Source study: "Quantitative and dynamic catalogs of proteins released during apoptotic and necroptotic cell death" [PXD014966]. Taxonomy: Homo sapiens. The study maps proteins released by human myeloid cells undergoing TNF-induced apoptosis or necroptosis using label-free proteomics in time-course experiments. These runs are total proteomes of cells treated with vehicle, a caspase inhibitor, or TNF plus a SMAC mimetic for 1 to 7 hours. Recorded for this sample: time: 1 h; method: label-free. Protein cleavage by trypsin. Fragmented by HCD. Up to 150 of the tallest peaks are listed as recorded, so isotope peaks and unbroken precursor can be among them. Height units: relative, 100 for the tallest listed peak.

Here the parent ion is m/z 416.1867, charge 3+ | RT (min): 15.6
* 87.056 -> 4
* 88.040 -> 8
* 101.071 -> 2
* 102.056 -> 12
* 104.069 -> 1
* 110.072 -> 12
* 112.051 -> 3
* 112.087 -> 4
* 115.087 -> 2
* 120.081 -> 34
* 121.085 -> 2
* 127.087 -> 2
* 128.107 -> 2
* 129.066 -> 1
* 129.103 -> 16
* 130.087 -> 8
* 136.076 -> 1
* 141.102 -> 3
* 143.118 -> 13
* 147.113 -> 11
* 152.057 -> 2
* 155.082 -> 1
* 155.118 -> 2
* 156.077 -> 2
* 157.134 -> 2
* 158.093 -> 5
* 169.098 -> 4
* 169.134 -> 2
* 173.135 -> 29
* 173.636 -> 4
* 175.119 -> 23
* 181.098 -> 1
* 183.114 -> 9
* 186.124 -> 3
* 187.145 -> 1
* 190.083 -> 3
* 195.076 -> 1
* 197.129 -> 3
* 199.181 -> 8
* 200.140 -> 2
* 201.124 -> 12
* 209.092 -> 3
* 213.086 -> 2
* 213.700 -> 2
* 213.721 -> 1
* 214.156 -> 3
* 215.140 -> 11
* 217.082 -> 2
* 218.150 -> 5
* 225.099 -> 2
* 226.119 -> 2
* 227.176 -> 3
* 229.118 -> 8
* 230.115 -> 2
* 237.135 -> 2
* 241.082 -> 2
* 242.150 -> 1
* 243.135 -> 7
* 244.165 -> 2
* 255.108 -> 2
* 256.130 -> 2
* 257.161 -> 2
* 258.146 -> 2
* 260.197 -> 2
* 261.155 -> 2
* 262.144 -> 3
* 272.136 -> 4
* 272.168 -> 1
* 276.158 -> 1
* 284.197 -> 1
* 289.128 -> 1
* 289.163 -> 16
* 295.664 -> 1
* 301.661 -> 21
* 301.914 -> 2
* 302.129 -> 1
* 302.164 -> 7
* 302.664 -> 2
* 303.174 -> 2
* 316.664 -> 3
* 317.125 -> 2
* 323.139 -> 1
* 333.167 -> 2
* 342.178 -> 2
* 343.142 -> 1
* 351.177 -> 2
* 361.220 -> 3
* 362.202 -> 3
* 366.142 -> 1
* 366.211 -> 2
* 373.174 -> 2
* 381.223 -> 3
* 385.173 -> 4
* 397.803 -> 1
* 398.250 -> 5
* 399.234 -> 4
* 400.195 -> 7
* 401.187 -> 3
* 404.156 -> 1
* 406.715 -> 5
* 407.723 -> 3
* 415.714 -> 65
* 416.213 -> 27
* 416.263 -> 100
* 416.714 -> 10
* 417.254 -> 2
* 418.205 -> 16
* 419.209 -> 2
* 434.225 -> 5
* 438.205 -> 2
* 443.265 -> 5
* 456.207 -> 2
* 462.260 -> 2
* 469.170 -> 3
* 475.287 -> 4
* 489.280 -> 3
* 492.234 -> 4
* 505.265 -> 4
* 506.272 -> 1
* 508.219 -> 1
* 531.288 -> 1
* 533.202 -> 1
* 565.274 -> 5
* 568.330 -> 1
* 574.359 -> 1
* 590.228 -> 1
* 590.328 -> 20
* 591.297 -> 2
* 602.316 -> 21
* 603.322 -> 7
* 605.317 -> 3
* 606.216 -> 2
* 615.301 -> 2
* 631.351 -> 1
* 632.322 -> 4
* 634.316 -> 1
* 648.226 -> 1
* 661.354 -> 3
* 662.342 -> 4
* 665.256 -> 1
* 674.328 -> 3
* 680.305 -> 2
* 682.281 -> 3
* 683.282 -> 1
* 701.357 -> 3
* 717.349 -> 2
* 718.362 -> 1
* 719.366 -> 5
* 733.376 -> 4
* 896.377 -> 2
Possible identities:
1. NVHSEDFENR (confident)
Molecular formula: C51H75N17O20
Bond coverage: 6 of 9
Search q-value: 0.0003
Organism: Homo sapiens
Neutral mass: 1245.538 Da
Explained peaks:
a1: 87.056
imm. D: 88.040
imm. E: 102.056
imm. H: 110.072
imm. R-17: 112.087
imm. F: 120.081
imm. F isotope: 121.085
y1-17: 158.093
y1: 175.119
a2: 186.124
y2-17: 272.136
y2: 289.163
b3-18: 333.167
b3: 351.177
y3-18: 400.195
y3: 418.205
y3 isotope: 419.209
internal-HSED: 469.170
y8-18^2: 508.219
y4: 565.274
b6-17: 665.256
y5: 680.305
b6: 682.281
b6 isotope: 683.282
y7: 896.377